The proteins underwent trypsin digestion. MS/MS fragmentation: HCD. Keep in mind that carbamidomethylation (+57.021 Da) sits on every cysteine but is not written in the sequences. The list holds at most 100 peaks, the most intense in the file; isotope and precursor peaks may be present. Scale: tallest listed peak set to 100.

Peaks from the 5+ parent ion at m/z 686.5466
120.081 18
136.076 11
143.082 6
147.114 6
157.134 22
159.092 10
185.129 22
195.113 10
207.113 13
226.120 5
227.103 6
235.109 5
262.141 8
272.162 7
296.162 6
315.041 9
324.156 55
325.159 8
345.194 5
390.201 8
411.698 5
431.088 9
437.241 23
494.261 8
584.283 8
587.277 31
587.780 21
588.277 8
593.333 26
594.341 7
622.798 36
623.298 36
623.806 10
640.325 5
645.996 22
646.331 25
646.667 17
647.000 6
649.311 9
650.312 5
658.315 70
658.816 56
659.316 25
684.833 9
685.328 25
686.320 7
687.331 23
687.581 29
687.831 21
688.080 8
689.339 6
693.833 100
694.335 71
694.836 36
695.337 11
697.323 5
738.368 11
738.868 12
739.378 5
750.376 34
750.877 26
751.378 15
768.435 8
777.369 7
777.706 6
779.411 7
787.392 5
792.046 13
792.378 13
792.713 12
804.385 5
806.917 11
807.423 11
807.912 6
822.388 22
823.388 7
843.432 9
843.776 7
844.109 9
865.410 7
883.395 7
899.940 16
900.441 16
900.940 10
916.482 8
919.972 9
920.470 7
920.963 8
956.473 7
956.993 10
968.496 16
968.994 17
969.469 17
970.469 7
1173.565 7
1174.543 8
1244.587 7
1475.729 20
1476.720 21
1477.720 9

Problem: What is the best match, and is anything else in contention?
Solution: {"LASFYDWPLTAEVPPELLAAAGFFHTGHQDK": "99%"}

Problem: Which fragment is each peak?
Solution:
- 120.081: Imm-F
- 136.076: Imm-Y
- 143.082: int(AA)
- 147.114: y1
- 157.134: a2
- 159.092: Imm-W
- 185.129: b2
- 195.113: int(PP)
- 207.113: int(SF-CO)
- 227.103: int(PE)
- 235.109: int(SF)
- 262.141: y2
- 272.162: b3
- 324.156: int(PPE)
- 325.159: int(PPE) 13C
- 390.201: y3
- 411.698: y7 2+
- 437.241: int(PPEL)
- 584.283: y5
- 587.277: y10 2+
- 587.780: y10 2+ 13C
- 588.277: y10 2+ 13C2
- 622.798: y11 2+
- 623.298: y11 2+ 13C
- 645.996: y18 3+
- 646.331: y18 3+ 13C
- 646.667: y18 3+ 13C2
- 647.000: y18 3+ 13C3
- 649.311: y12-H2O 2+
- 658.315: y12 2+
- 658.816: y12 2+ 13C
- 659.316: y12 2+ 13C2
- 684.833: y13-H2O 2+
- 693.833: y13 2+
- 694.335: y13 2+ 13C
- 694.836: y13 2+ 13C2
- 695.337: y13 2+ 13C3
- 697.323: b6
- 750.376: y14 2+
- 750.877: y14 2+ 13C
- 751.378: y14 2+ 13C2
- 804.385: y7-H2O
- 806.917: y15 2+
- 807.423: y15 2+ 13C
- 822.388: y7
- 823.388: y7 13C
- 883.395: b7
- 919.972: y17 2+
- 920.470: y17 2+ 13C
- 968.496: y18 2+
- 968.994: y18 2+ 13C
- 969.469: y8
- 970.469: y8 13C
- 1173.565: y10
- 1244.587: y11
- 1475.729: b13-H2O
- 1476.720: b13-H2O 13C
- 1477.720: b13-H2O 13C2

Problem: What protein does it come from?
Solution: Baculoviral IAP repeat-containing protein 7 (BIRC7, Q96CA5), residues 91 to 121.

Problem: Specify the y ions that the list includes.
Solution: y1, y2, y3, y5, y7, y8, y10, y11, y12, y13, y14, y15, y17 and y18.